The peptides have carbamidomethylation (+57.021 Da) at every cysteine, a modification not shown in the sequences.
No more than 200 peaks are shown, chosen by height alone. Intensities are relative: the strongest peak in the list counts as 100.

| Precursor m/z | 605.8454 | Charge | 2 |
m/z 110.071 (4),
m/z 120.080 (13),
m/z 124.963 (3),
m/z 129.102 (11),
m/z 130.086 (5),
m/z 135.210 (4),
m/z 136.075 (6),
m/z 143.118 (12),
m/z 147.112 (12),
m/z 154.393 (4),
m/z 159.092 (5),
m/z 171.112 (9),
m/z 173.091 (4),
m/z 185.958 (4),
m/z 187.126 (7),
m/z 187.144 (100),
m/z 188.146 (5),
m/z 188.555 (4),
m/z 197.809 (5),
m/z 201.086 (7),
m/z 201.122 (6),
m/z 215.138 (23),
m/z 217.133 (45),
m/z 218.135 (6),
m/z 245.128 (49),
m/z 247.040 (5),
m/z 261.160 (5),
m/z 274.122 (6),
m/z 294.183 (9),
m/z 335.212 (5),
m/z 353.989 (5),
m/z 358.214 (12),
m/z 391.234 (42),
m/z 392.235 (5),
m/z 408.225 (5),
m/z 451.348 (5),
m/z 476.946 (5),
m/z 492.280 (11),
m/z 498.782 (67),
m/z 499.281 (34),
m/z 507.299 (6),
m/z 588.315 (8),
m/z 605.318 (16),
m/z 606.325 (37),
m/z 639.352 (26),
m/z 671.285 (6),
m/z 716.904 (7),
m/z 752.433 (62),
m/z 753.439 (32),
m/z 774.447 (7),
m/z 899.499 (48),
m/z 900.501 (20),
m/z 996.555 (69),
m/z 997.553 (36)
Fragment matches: 120.080 imm. F; 129.102 y1-H2O+; 130.086 y1-NH3+; 147.112 y1+; 187.144 a2+; 188.146 a2+ isotope; 215.138 b2+; 217.133 int. PF-CO; 218.135 int. PF-CO isotope; 245.128 int. PF; 261.160 int. FL; 294.183 y2+; 358.214 int. LPF; 391.234 y3+; 392.235 y3+ isotope; 408.225 int. FLF; 492.280 y4+; 498.782 y8++; 499.281 y8++ isotope; 606.325 int. PFLFT; 639.352 y5+; 752.433 y6+; 753.439 y6+ isotope; 899.499 y7+; 900.501 y7+ isotope; 996.555 y8+; 997.553 y8+ isotope
Matches:
#1 TLPFLFTPFK	0.99
Bonds covered: 8 of 9 | Precursor neutral mass: 1209.676 Da | Termini: one end was not made by the enzyme | Residues the ladder does not order: T1-L2

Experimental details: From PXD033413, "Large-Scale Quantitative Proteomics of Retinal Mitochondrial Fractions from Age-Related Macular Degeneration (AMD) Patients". Sample origin: Homo sapiens. Conditions of this sample: material: retinal pigment epithelium, organelle-enriched fraction; clinical group: early AMD (Minnesota Grading System stage 2). Protease: trypsin. Spectrometer: Orbitrap Fusion Lumos.